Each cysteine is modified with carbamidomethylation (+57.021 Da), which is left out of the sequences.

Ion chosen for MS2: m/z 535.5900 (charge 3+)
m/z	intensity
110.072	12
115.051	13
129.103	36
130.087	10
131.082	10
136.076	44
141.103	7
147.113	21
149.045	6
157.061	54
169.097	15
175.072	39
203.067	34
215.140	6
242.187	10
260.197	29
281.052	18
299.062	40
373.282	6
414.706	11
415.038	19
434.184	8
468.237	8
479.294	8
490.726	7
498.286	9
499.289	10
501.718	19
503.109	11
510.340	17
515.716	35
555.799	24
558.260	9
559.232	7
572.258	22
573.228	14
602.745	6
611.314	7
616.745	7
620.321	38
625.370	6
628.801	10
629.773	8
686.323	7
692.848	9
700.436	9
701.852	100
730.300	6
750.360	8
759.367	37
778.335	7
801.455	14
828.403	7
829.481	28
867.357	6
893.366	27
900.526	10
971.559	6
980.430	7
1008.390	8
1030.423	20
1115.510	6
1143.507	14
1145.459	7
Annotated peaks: 110.072 [imm. H], 129.103 [y1-H2O], 130.087 [y1-NH3], 136.076 [imm. Y], 147.113 [y1], 175.072 [a2], 203.067 [b2], 242.187 [y2-H2O], 260.197 [y2], 373.282 [y3], 468.237 [y11^3+], 498.286 [y8^2+], 510.340 [y4], 555.799 [y9^2+], 611.314 [y10-H2O^2+], 616.745 [b10^2+], 620.321 [y10^2+], 625.370 [y5], 692.848 [y11-H2O^2+], 701.852 [y11^2+], 750.360 [y12-H2O^2+], 759.367 [y12^2+]
Leading candidate: SDYEDRVDDHIIK
Match probability: 0.99
PTMs: none
Chemical formula: C68H105N19O26
Calculated monoisotopic mass: 1603.7478 Da
Error: +0.2 ppm
Explained intensity: 48%
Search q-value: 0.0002
From protein: Pole-localizer protein TmaR (tmaR, Q9KLK2)
Neutral mass: 1603.748 Da

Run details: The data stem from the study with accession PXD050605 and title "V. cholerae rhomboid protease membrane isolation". Material from Vibrio cholerae O1 biovar El Tor str. N16961 was analysed. Digested with trypsin. Acquired on Orbitrap Fusion Lumos.